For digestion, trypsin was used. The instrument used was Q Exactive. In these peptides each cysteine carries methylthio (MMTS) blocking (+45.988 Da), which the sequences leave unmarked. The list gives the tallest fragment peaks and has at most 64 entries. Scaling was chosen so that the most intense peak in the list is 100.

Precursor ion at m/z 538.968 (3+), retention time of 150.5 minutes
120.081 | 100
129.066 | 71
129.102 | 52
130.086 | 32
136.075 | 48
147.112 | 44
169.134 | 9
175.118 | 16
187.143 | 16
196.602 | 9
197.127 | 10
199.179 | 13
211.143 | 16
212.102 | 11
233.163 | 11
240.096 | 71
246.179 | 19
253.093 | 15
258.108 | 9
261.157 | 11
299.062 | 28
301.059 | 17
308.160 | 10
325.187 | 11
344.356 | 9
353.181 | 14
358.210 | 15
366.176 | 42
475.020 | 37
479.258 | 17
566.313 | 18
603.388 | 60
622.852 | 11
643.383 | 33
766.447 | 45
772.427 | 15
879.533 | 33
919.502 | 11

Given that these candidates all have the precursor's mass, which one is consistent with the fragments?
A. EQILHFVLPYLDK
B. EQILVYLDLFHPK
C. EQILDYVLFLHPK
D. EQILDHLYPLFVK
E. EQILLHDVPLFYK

The answer is EQILDHLYPLFVK, option D. How many b and y ions match? 4 for A, 4 for B, 4 for C, 9 for D and 5 for E.

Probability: 0.99
Ion assignments:
m/z 120.081: Imm-F
m/z 240.096: b2-H2O
m/z 603.388: y5
m/z 129.102: y1-H2O
m/z 136.075: Imm-Y
m/z 766.447: y6
m/z 147.112: y1
m/z 366.176: internal LDH
m/z 879.533: y7
m/z 130.086: y1-NH3
m/z 246.179: y2
m/z 566.313: y9^2
m/z 479.258: internal ILDH
m/z 211.143: internal PL
m/z 253.093: internal DH
m/z 358.210: internal PLF
m/z 353.181: b3-H2O
m/z 622.852: y10^2
m/z 261.157: internal LF
m/z 233.163: internal LF-CO
m/z 197.127: y3^2
m/z 258.108: b2